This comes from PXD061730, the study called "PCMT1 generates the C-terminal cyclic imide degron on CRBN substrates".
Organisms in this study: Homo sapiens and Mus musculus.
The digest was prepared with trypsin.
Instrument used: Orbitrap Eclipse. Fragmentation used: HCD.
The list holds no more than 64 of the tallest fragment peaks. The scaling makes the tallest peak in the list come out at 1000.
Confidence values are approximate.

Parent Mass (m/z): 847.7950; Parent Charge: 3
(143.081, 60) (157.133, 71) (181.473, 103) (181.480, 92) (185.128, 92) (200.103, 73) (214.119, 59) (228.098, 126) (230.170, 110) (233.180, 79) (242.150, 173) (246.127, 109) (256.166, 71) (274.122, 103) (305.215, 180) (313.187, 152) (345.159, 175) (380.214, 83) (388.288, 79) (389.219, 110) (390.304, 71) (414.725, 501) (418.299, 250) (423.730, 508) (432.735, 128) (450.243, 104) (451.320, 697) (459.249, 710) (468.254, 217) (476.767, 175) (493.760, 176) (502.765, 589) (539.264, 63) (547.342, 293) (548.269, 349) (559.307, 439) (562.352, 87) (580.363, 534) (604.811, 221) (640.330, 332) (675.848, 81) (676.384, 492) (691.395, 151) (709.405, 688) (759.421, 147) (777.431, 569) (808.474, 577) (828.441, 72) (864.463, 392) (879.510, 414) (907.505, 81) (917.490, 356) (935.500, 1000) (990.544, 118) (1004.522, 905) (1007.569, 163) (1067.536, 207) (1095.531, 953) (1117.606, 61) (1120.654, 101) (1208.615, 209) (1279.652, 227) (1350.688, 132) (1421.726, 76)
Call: (tmtpro)-LEETSAC(cam)LAAALQAVEEK(tmtpro) - 0.99
Modified residues: a TMTpro tag on the N-terminus, carbamidomethylation on C7 and a TMTpro tag on K18 | Theoretical neutral mass: 2540.3653 Da
Peaks accounted for: {"451.320": "y1", "580.363": "y2", "709.405": "y3", "808.474": "y4", "879.510": "y5", "1007.569": "y6", "1120.654": "y7", "418.299": "b1", "547.342": "b2", "676.384": "b3", "777.431": "b4", "864.463": "b5", "935.500": "b6", "1095.531": "b7", "1208.615": "b8", "1279.652": "b9", "1350.688": "b10", "1421.726": "b11", "562.352": "y2-H2O", "691.395": "y3-H2O", "990.544": "y6-NH3", "759.421": "b4-H2O", "917.490": "b6-H2O", "390.304": "a1", "907.505": "a6", "1067.536": "a7", "143.081": "int. AA", "157.133": "int. LA-CO", "185.128": "int. LA", "200.103": "int. QA", "214.119": "int. AAA", "242.150": "int. LQ", "246.127": "int. C(cam)L-CO", "256.166": "int. LAA", "274.122": "int. C(cam)L", "313.187": "int. ALQ", "345.159": "int. AC(cam)L", "305.215": "cleaved tag"}